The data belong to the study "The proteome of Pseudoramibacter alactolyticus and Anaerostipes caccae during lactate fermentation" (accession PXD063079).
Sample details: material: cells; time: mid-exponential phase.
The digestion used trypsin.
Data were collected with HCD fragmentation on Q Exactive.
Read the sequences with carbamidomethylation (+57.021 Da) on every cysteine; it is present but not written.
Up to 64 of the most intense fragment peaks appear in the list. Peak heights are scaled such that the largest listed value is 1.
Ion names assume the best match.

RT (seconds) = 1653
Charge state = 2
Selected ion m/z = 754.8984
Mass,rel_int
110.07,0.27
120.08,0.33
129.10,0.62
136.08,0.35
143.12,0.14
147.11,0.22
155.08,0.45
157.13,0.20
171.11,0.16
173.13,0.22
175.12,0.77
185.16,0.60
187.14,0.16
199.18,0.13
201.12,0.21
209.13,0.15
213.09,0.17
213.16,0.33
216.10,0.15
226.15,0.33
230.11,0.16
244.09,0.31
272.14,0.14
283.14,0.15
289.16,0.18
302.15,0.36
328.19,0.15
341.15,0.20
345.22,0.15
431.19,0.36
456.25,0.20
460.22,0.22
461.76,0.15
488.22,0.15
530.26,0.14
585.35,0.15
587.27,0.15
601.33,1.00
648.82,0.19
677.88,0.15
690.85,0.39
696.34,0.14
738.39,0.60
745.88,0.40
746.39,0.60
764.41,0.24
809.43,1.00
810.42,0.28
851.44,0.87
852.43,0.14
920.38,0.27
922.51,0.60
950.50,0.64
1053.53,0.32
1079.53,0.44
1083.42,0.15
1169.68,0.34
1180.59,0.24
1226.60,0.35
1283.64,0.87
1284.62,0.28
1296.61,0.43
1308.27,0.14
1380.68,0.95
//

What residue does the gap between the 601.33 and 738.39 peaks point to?
Observed difference: 137.06. Matching residue: histidine (H). Residue mass: 137.06.

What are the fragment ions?
175.12 → y1
601.33 → y5
738.39 → y6
809.43 → y7
922.51 → y8
461.76 → y8²⁺
648.82 → y11²⁺
213.16 → b2
456.25 → b4
272.14 → y2-H2O
185.16 → a2
746.39 → p-NH3²⁺
488.22 → internal IDQM
110.07 → H immonium

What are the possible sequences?
VIDQMIAHPLTDR
Assignment confidence: 99%

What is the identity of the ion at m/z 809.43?
m/z 809.43 is labelled y7, which refers to the last 7 residues (AHPLTDR), charge 1+.

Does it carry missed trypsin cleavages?
None were missed.

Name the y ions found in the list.
y1, y5, y6, y7, y8 and y11.